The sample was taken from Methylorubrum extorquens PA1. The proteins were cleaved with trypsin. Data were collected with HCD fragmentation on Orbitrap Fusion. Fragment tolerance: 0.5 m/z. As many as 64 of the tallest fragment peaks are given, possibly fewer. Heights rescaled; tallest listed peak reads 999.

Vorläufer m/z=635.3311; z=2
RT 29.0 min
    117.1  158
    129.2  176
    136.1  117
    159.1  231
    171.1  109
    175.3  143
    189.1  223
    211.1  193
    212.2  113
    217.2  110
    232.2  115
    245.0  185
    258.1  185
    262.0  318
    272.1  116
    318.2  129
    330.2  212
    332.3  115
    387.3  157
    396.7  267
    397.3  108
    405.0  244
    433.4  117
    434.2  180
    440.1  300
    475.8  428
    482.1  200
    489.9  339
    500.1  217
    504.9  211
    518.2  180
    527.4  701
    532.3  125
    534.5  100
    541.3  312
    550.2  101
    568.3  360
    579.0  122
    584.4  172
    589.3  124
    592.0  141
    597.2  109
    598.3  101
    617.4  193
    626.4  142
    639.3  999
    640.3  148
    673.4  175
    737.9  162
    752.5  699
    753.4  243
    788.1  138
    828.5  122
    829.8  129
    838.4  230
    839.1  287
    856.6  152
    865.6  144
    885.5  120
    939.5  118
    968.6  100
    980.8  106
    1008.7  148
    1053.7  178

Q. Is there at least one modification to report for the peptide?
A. The answer is no.

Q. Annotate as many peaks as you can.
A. y1 = 175.3 | y2 = 232.2 | y4 = 440.1 | y5 = 568.3 | y6 = 639.3 | y7 = 752.5 | y8 = 865.6 | y8++ = 433.4 | y10++ = 541.3 | y11++ = 592.0 | b2 = 189.1 | b4 = 405.0 | b5 = 518.2 | b2-H2O = 171.1 | b3-H2O = 272.1 | a3 = 262.0 | a9 = 939.5 | precursor-H2O++ = 626.4 | y6 iso1 = 640.3 | y7 iso1 = 753.4

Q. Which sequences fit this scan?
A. STTDLLAQHAGR (confidence 99%)

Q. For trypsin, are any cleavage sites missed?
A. Missed sites: 0.